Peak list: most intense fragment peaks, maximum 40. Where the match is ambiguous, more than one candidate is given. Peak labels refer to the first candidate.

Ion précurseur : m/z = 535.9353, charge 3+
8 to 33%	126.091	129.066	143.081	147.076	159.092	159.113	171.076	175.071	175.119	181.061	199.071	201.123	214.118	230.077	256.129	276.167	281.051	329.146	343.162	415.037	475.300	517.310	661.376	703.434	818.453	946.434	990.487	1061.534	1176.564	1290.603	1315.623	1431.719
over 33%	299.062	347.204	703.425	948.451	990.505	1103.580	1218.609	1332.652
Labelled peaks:
- y_11, 1332.652
- y_5, 703.425
- y_9, 1103.580
- y_8, 990.505
- y_3, 347.204
- y_10, 1218.609
- ND internal, 230.077
- y_11-NH3, 1315.623
- a_2, 147.076
- y_12, 1431.719
- b_2, 175.071
- y_6, 818.453
- b_3-H2O, 256.129
- y_1, 175.119
- VND internal, 329.146
- Imm-W, 159.092
- y_2, 276.167
- NDI internal, 343.162
- VN internal, 214.118
Peptide: SSVNDIGDDWK(me3)ATR
ID confidence: low
Observed mass: 1604.784 Da

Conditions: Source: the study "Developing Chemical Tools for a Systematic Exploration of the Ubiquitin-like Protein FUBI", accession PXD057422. The sample is from Homo sapiens. Recorded for this sample: strain: HEK293T; material: cell lysate pulldown; extract: neutravidin affinity pulldown. Enzyme used for proteolysis: trypsin. Which instrument? Orbitrap Exploris 480. Where isotope peaks gave a fragment's charge, it was converted to its singly charged m/z.